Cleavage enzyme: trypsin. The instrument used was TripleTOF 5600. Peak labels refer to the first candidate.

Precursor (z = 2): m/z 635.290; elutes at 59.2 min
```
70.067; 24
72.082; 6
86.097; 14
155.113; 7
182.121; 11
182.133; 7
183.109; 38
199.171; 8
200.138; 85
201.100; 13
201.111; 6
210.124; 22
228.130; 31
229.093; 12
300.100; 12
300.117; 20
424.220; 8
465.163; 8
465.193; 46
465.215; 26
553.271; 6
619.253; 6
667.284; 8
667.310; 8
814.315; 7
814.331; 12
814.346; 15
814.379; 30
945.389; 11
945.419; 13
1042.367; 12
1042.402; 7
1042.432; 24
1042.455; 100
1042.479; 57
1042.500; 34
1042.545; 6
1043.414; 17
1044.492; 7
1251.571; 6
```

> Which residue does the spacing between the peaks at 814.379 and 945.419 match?
The peaks are 131.040 apart, matching methionine (M) with residue mass 131.040.

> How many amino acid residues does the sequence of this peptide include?
A total of 10 residues.

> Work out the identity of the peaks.
424.220 -> y3 | 553.271 -> y4 | 667.310 -> y5 | 814.379 -> y6 | 945.419 -> y7 | 1042.455 -> y8 | 228.130 -> b2 | 210.124 -> b2-18 | 200.138 -> a2 | 619.253 -> int. PMFNE | 70.067 -> imm P | 72.082 -> imm V

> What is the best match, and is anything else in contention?
QVPMFNENYK (0.99)

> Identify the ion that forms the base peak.
Ion: y8. m/z: 1042.455. Corresponds to the last 8 residues (PMFNENYK), charge 1+.

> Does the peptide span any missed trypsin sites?
The peptide contains none.

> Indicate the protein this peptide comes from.
NADPH-dependent FMN reductase (Lreu_0090, A5VHP1, Limosilactobacillus reuteri), residues 52 to 61.